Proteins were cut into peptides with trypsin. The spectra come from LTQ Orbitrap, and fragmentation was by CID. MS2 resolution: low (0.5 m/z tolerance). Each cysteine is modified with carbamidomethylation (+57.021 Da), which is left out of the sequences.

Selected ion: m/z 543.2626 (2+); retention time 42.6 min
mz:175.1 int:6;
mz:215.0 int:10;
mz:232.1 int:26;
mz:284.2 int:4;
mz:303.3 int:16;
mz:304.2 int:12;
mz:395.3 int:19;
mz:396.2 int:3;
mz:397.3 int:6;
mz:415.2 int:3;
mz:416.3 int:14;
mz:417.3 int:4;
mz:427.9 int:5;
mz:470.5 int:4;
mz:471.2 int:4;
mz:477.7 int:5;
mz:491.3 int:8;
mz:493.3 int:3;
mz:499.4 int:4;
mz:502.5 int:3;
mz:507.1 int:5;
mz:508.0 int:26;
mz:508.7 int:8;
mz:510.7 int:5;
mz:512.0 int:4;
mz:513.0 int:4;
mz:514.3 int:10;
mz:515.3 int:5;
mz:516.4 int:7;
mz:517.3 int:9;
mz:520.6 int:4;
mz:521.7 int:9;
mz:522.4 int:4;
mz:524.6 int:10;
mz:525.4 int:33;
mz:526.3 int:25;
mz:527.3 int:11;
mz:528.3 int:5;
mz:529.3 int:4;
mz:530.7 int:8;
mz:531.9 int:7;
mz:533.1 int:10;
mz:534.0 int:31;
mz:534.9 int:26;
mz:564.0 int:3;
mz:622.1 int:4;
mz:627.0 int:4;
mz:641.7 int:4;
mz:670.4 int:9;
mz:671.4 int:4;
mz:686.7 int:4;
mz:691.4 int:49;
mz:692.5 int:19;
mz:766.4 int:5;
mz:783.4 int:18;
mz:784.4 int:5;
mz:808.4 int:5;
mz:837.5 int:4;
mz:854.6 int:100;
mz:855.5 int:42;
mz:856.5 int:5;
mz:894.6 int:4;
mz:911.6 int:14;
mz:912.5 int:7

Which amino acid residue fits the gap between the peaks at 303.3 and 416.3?
The gap amounts to 113.0; the matching residue is leucine or isoleucine (L/I) at residue mass 113.1.

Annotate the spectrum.
175.1 y1+ +R, 303.3 y2+ +Q, 416.3 y3+ +I, 691.4 y5+ +FQ, 854.6 y6+ +Y, 427.9 y6++, 508.0 y7++ +C, 232.1 b2+ +AC, 395.3 b3+ +Y, 670.4 b5+ +FQ, 783.4 b6+ +I, 911.6 b7+ +Q, 837.5 y6-NH3+, 766.4 b6-NH3+, 894.6 b7-NH3+, 534.0 precursor-H2O++, 396.2 b3+ isotope, 417.3 y3+ isotope, 671.4 b5+ isotope, 692.5 y5+ isotope, 784.4 b6+ isotope, 855.5 y6+ isotope, 912.5 b7+ isotope

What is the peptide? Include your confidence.
ACYFQIQR
P(correct): 0.98

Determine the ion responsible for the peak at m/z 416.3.
Ion y3+ is the peak at m/z 416.3: the last 3 residues (IQR), charge 1+.

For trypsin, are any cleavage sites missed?
No.

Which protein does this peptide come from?
Alsin (Als2, Q920R0), residues 1640 to 1647.